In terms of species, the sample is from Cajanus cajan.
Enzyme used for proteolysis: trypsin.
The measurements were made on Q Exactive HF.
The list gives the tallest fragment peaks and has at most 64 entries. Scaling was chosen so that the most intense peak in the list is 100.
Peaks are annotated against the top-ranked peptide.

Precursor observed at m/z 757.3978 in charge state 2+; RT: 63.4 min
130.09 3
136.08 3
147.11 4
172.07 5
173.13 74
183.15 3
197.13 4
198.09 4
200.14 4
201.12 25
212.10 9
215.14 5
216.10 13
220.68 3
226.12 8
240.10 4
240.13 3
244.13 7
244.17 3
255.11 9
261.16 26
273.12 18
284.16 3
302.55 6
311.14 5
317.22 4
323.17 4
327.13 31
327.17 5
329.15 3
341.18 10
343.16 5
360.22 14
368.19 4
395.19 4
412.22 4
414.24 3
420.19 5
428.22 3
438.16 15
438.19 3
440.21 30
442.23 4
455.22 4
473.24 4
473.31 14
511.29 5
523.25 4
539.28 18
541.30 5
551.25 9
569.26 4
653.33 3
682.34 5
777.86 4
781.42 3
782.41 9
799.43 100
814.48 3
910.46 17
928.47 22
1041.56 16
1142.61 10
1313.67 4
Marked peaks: [(130.09, "y1-17"), (147.11, "y1"), (172.07, "int GN"), (173.13, "a2"), (197.13, "int TL-18"), (198.09, "int NT-18"), (201.12, "b2"), (212.10, "int PN"), (215.14, "int TL"), (216.10, "int NT"), (240.13, "b3-18"), (244.13, "y2-17"), (255.11, "int GNT-18"), (261.16, "y2"), (273.12, "int GNT"), (327.13, "int PND"), (343.16, "int NDL"), (360.22, "y3"), (440.21, "int PNDL"), (442.23, "int NDLV"), (455.22, "b5-18"), (473.24, "b5"), (473.31, "y4"), (539.28, "int PNDLV"), (653.33, "int PNDLVN"), (781.42, "y7-18"), (782.41, "y7-17"), (799.43, "y7"), (910.46, "y8-18"), (928.47, "y8"), (1041.56, "y9"), (1142.61, "y10"), (1313.67, "y12")]
Likeliest peptide: SLGNTLEPNDLVNK
Reliability: 99%
Mods: none | Calculated mass: 1512.7784 Da | Precursor mass error: +1.8 ppm | Source protein: methionine--tRNA ligase (KK1_008186, A0A151U822) | Observed mass: 1512.781 Da | Stretches of unproven order: S1-L2, G3-N4, P8-D10